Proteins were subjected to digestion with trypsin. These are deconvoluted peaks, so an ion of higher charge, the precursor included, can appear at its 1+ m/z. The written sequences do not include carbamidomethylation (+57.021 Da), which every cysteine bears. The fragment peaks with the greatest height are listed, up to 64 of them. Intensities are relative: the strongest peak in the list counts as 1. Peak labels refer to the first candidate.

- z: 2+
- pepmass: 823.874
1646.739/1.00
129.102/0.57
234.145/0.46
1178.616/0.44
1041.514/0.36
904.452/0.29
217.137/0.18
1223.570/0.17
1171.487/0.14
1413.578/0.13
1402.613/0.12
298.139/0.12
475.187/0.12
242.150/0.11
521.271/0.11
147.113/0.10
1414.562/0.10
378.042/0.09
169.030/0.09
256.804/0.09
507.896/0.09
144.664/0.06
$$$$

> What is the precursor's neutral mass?
It is 1645.733 Da, since (m/z − 1.00728) × 2 gives that value.

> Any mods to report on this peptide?
No modification to report.

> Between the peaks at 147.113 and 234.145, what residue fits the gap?
A gap of 87.032 fits serine (S), residue mass 87.032.

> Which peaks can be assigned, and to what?
147.113 y1 +K, 234.145 y2 +S, 904.452 y8, 1041.514 y9 +H, 521.271 y9 2+, 1402.613 y12 +DDM, 475.187 b4, 1171.487 b10, 1413.578 b12 +LE, 129.102 y1-H2O, 217.137 a2, 1646.739 p

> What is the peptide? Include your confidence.
MLDDMHGLEELESK
Match confidence: very strong, 99%